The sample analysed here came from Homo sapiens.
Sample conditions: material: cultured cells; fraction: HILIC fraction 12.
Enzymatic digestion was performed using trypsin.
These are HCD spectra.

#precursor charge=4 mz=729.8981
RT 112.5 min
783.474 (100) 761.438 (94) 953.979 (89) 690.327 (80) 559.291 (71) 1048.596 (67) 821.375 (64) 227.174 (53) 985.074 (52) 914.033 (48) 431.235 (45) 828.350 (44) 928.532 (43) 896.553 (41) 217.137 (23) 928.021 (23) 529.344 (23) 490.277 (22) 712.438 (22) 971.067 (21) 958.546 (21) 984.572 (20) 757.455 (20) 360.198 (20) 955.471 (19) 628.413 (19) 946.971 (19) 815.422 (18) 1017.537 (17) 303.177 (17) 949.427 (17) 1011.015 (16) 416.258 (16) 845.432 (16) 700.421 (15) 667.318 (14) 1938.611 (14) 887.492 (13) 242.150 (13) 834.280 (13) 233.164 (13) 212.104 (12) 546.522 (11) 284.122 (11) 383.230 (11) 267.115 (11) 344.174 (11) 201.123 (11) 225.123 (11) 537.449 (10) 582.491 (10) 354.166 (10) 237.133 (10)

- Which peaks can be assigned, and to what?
  303.177: y2 +QR, 360.198: y3 +G, 431.235: y4 +A, 559.291: y5 +Q, 690.327: y6 +M, 821.375: y7 +M, 949.427: y8 +Q, 953.979: y16(2+), 1011.015: y17(2+) +N, 712.438: b6, 783.474: b7 +A, 896.553: b8 +L, 928.021: b16(2+), 984.572: b17(2+) +L, 1048.596: b18(2+) +Q, 383.230: b7-H2O(2+), 761.438: b13-H2O(2+), 212.104: int(NP), 227.174: int(II), 242.150: int(LQ)

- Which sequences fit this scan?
  TIRDIIALNPLYRESVLQMMQAGQR
Match confidence: 0.90